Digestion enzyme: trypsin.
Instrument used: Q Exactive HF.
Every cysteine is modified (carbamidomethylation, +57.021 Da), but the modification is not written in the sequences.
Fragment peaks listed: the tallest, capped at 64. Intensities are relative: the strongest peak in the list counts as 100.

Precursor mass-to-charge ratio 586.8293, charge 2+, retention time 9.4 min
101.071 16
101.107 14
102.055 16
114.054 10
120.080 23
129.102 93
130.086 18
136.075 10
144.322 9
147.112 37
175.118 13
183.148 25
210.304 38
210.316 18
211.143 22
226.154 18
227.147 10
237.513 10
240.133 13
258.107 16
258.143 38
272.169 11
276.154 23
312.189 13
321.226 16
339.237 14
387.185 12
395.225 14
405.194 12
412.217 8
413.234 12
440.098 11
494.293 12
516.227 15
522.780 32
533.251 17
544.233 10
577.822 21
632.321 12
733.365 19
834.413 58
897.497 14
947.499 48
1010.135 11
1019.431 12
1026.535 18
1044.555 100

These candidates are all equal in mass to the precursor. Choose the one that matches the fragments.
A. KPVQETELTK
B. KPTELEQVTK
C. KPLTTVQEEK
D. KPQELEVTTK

Candidate C.

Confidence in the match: 99%
Fragment ions: y9 at 1044.56 | y1-H2O at 129.10 | y7 at 834.41 | y8 at 947.50 | y2-H2O at 258.14 | y1 at 147.11 | y9++ at 522.78 | PL-CO internal at 183.15 | y2 at 276.15 | PL internal at 211.14 | precursor-H2O++ at 577.82 | y6 at 733.37 | b2 at 226.15 | y1-NH3 at 130.09 | b9 at 1026.54 | y4 at 533.25 | b3-H2O at 321.23 | QE internal at 258.11 | imm. Q at 101.07 | imm. E at 102.06 | y4-NH3 at 516.23 | b8 at 897.50 | b3 at 339.24 | a1 at 101.11 | b6-NH3++ at 312.19 | PLTT internal at 413.23 | y3-H2O at 387.19 | y5 at 632.32 | y3 at 405.19